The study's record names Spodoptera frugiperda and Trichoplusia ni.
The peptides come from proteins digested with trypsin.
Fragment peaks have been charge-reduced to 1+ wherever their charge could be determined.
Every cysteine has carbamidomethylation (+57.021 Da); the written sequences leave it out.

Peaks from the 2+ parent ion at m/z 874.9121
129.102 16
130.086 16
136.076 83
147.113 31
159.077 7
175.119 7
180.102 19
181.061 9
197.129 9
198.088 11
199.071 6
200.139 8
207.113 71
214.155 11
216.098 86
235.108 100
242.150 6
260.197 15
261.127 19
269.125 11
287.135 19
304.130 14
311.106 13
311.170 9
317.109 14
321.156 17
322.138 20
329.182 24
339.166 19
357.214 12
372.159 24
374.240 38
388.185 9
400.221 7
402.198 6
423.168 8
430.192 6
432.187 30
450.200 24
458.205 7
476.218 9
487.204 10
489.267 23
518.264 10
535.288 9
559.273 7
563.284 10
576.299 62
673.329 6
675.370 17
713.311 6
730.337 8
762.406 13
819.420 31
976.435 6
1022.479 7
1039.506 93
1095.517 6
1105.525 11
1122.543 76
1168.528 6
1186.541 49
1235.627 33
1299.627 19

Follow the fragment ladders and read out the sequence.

The precursor sits at m/z 874.9121 with charge 2+, so the neutral mass is 1747.810 Da.

y-ion ladder, read starting at the C-terminus, from H2O plus a proton (19.018):
y1 147.113: +128.095 = K
y2 260.197: +113.084 = L/I
y3 374.240: +114.043 = N
y4 489.267: +115.027 = D
y5 576.299: +87.032 = S
y6 675.370: +99.071 = V
y7 762.406: +87.036 = S
y8 819.420: +57.014 = G
y10 1039.506: +220.086 = a mass that would fit G + Y
y11 1186.541: +147.035 = M(+15.99)
y12 1299.627: +113.086 = L/I
The last y ion falls 449.19 short of MH+, which corresponds to a gap (residues unknown)

The b series is read from the N-terminus and starts from a proton (1.007):
b2 235.108: +234.101 = a mass that would fit A + Y, or F + S, or H + P
b3 322.138: +87.030 = S
b4 450.200: +128.062 = Q
b5 563.284: +113.084 = L/I

So far the sequence reads {234.101}SQLM(ox){220.086}GSVSDNLK, with masses in place of the unread parts. Read L as L or I.

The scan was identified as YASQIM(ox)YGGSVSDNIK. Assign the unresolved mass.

Gap 234.101 -> YA (234.100)
Gap 220.086 -> YG (220.085)
Its calculated mass is 1747.809 Da, and the precursor gives 1747.810.

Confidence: 0.99
Peaks accounted for: 129.102 = y1-H2O, 130.086 = y1-NH3, 136.076 = immonium Y, 147.113 = y1, 159.077 = internal-AS, 198.088 = internal-SQ-H2O, 207.113 = a2, 214.155 = internal-QI-CO, 216.098 = internal-SQ, 235.108 = b2, 242.150 = internal-QI, 260.197 = y2, 261.127 = internal-IM(ox), 269.125 = internal-ASQ-H2O, 287.135 = internal-ASQ, 304.130 = b3-H2O, 311.106 = internal-M(ox)Y, 311.170 = internal-SQI-H2O, 317.109 = internal-SDN, 322.138 = b3, 329.182 = internal-SQI, 357.214 = y3-NH3, 374.240 = y3, 400.221 = internal-ASQI, 430.192 = internal-SDNI, 432.187 = b4-H2O, 450.200 = b4, 476.218 = internal-SQIM(ox), 489.267 = y4, 535.288 = a5, 559.273 = y5-NH3, 563.284 = b5, 576.299 = y5, 675.370 = y6, 762.406 = y7, 819.420 = y8, 1022.479 = y10-NH3, 1039.506 = y10, 1122.543 = y11-CH4SO, 1168.528 = y11-H2O, 1186.541 = y11, 1235.627 = y12-CH4SO, 1299.627 = y12